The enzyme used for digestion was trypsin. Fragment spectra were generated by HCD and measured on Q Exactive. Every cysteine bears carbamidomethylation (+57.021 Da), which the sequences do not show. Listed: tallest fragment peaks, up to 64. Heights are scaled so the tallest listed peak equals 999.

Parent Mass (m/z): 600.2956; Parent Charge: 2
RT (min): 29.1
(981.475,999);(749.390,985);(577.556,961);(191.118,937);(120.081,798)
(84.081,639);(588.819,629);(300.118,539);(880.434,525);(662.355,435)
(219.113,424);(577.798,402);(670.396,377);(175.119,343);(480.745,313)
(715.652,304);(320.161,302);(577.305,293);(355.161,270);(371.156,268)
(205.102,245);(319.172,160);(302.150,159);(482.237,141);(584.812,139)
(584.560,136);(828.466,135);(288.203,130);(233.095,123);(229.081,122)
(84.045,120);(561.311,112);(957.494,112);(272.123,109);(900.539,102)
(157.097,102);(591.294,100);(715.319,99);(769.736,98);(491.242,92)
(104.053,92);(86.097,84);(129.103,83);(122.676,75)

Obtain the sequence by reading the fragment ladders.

The neutral mass calculated from the precursor m/z 600.2956 and charge 2+ is 1198.577 Da.

y series, C-terminal end first, starting from the mass of water plus a proton (19.018):
y1 175.119: +156.101 = R
y3 319.172: +144.053 = a gap consistent with G + S
y ion 561.311: +242.139 = a gap consistent with E + L/I, or K + N
y ion 662.355: +101.044 = T
y ion 749.390: +87.035 = S
y ion 880.434: +131.044 = M
y ion 981.475: +101.041 = T
Step from the last y ion to MH+: 218.11 = a gap consistent with A + F

Reading from the N-terminal end, the b series starts at a proton (1.007):
b2 219.113: +218.106 = a gap consistent with A + F
b3 320.161: +101.048 = T

Combined: (218.106 Da)TMST(242.139 Da)(144.053 Da)R. These steps give only the mass of each gap.

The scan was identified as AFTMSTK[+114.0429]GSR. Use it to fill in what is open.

Gap 218.106 -> AF (218.106)
Gap 242.139 -> K[+114.0429] (242.138)
Gap 144.053 -> GS (144.053)
Total: 1198.576 Da calculated, 1198.577 Da from the precursor.

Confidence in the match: near certain
Fragment assignments: [(981.475, "y8+"), (749.390, "y6+"), (191.118, "a2+"), (120.081, "F immonium"), (880.434, "y7+"), (662.355, "y5+"), (219.113, "b2+"), (175.119, "y1+"), (320.161, "b3+"), (205.102, "internal TM-CO"), (319.172, "y3+"), (302.150, "b3-H2O+"), (482.237, "y8-H2O++"), (233.095, "internal TM"), (561.311, "y4+"), (591.294, "p-H2O++"), (491.242, "y8++"), (104.053, "M immonium")]